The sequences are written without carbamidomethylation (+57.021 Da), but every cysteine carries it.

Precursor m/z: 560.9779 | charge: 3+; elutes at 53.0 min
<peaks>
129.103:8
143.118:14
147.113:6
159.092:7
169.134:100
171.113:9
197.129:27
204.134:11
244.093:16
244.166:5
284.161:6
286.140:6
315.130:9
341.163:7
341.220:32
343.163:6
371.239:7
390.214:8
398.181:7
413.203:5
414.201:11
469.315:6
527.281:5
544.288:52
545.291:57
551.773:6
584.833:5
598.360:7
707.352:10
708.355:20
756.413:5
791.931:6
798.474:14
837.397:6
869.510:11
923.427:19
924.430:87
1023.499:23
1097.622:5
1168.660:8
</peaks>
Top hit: VADQVADLASIEKPPK
Posterior probability: 99%
Modified residues: none
Error: +1.5 ppm
Share of listed intensity explained: 25%
Bonds covered: 12 of 15
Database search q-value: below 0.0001
Neutral mass: 1679.912 Da
Order taken from the database: V1-A2, D7-L8, S10-I11
Ion assignments: 147.113 y1; 244.166 y2; 341.220 y3; 469.315 y4; 598.360 y5; 798.474 y7; 869.510 y8; 1097.622 y10; 1168.660 y11; 584.833 y11++; 171.113 b2; 286.140 b3; 414.201 b4; 129.103 y1-H2O; 143.118 a2; 315.130 int ADQ; 343.163 int DQV

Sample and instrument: Species sampled: Moorella thermoacetica ATCC 39073. For digestion, trypsin was used. MS2 spectra: HCD, acquired on Orbitrap Fusion Lumos.